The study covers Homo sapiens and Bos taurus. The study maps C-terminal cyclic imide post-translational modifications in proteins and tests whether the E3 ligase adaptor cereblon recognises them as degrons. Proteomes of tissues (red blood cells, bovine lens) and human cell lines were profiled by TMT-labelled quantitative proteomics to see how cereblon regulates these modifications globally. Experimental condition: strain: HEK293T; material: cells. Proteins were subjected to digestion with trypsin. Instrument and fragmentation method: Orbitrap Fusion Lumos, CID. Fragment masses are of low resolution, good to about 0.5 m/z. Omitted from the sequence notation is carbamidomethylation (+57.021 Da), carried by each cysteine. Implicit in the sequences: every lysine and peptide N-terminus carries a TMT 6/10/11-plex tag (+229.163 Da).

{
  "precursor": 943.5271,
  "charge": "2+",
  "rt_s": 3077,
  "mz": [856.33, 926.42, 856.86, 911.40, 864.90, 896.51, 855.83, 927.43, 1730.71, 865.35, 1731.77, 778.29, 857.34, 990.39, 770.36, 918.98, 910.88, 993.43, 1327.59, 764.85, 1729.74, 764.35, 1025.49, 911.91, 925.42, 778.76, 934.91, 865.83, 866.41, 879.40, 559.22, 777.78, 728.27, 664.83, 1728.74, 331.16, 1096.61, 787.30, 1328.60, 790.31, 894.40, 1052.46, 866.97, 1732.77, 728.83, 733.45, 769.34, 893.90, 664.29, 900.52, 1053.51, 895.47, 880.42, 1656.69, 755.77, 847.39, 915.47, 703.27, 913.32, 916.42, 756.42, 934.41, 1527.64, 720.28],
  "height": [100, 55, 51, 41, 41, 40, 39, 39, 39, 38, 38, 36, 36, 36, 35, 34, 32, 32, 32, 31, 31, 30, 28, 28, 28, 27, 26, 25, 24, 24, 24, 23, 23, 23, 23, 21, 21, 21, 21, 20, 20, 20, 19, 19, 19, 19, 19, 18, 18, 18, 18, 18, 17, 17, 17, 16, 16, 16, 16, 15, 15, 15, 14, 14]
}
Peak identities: 896.51 y3 | 990.39 b8 | 1327.59 y8 | 764.85 y10^2+ | 1025.49 y4 | 879.40 y3-NH3 | 559.22 b3 | 331.16 a1 | 1096.61 y5 | 1328.60 y8 M+1 | 790.31 b6 | 728.83 y9^2+ | 733.45 y2 | 664.29 y8^2+ | 703.27 b5 | 934.41 precursor-H2O^2+ | 1527.64 y10
Candidates, best first:
#1 EAEGSSAEYKK (99%)
Modified residues: only the fixed ones | Theoretical neutral mass: 1885.0401 Da | Intensity explained: 23% | Bonds covered: 8 of 10 | Protein: Nuclear autoantigenic sperm protein (NASP, P49321) | Location: 627-637 | Organism: Homo sapiens